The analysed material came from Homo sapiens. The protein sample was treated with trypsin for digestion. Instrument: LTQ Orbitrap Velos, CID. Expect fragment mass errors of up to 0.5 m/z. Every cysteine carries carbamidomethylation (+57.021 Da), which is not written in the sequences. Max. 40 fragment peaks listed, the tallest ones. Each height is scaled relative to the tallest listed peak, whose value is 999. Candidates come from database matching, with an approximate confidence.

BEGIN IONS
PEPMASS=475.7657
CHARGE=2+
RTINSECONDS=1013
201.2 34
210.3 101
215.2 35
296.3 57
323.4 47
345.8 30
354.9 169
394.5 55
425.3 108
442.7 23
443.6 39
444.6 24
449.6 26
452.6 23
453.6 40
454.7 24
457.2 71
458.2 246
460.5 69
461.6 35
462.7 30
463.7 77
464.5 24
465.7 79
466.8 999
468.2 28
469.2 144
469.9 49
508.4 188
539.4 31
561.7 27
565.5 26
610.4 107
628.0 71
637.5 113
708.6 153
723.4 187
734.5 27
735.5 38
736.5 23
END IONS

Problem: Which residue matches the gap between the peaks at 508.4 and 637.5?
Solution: Between the peaks lies a gap of 129.1, matching glutamate (E), for which the residue mass is 129.0.

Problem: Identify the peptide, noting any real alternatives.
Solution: EIAENALGK[Label:13C(6)], probability 0.99

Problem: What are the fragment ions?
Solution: y2 210.3, a2 215.2, b3-H2O 296.3, y3 323.4, y7^2 354.9, y4 394.5, b4-H2O 425.3, prec-H2O^2 466.8, y5 508.4, b5-H2O 539.4, b6-H2O 610.4, y6 637.5, y7 708.6, b7-H2O 723.4